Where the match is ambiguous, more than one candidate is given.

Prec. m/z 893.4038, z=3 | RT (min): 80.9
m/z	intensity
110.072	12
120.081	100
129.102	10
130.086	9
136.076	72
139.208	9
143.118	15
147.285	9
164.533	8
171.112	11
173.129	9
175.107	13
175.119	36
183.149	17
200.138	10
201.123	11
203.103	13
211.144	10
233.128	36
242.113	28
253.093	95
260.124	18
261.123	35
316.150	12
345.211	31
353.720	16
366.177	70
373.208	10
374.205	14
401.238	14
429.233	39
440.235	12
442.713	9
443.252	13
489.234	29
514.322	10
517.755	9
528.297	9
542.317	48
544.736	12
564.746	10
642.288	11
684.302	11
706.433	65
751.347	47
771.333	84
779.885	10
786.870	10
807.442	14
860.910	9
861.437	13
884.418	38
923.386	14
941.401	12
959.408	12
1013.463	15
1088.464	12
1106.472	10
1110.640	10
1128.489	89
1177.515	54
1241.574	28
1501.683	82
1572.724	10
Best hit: DHLFEESTFAPYIDELSDEQHR (0.99)
Modified residues: none
Elemental formula: C118H168N30O42
Mass error: -1.4 ppm
Explained intensity: 68%
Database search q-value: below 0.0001
Source protein: Reticulon-1 (Rtn1, Q8K0T0)
Residues: 252-273
Neutral mass: 2677.190 Da
Peaks accounted for: Imm-H at 110.072; Imm-F at 120.081; Imm-Y at 136.076; int(LS-CO) at 173.129; y1 at 175.119; int(LS) at 201.123; int(PY-CO) at 233.128; b2 at 253.093; int(PY) at 261.123; int(LSD) at 316.150; b3 at 366.177; int(PYI) at 374.205; y3 at 440.235; y7^2 at 442.713; int(PYID) at 489.234; b9-H2O^2 at 544.736; y9^2 at 564.746; b5 at 642.288; y5 at 684.302; y12^2 at 751.347; b6 at 771.333; y13^2 at 786.870; y7 at 884.418; b8-H2O at 941.401; b8 at 959.408; y8 at 1013.463; b9-H2O at 1088.464; b9 at 1106.472; y9 at 1128.489; b10 at 1177.515; y10 at 1241.574; y12 at 1501.683; y13 at 1572.724

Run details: Sample: Mus musculus. Adult mouse brain lysate incubated with 5'-biotin RNA probes (A or m6A) on streptavidin-agarose, washed, eluted with free biotin; LC-MS/MS on Q Exactive HF, some runs by MudPIT. Conditions of this sample: material: brain lysate; extract: RNA pulldown eluate (biotin elution). Proteins were cut into peptides with trypsin. Data were collected on Q Exactive HF.